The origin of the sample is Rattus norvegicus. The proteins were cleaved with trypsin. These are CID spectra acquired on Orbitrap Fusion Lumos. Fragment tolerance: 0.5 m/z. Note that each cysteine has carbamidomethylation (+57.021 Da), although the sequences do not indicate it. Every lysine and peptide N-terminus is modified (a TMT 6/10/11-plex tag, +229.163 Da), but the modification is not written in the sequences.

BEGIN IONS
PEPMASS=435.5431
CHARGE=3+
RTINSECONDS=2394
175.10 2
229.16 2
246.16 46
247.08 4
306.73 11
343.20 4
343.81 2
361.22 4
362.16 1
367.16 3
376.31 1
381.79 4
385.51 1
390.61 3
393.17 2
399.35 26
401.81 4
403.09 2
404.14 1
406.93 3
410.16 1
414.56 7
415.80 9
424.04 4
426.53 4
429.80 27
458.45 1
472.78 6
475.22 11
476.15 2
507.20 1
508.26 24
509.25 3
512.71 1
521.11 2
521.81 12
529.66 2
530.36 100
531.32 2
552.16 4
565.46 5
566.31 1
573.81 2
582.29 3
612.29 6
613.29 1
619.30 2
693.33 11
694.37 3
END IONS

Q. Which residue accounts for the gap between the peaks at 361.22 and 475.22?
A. The match is asparagine (N): gap 114.00, residue mass 114.04.

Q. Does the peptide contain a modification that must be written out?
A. Negative.

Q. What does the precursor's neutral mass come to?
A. M = (m/z − 1.00728) × 3 = 1303.607 Da.

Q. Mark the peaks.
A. y2+ 246.16, y3+ 361.22, y4+ 475.22, y5+ 612.29, y5++ 306.73, y7++ 399.35, b2+ 508.26, b4+ 693.33, b5++ 415.80, b6++ 472.78, b7++ 530.36, y3-H2O+ 343.20, precursor-H2O+++ 429.80, y3+ M+1 362.16, y4+ M+1 476.15, b2+ M+1 509.25, y5+ M+1 613.29, b4+ M+1 694.37

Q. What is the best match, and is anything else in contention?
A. YDGQHNDAR
Est. probability: 99%

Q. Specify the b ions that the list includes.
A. b2, b4, b5, b6 and b7.

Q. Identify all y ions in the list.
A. y2, y3, y4, y5 and y7.

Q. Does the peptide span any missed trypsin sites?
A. No site was missed.

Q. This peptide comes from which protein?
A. Glycerol-3-phosphate dehydrogenase, mitochondrial (Gpd2, P35571), residues 219 to 227.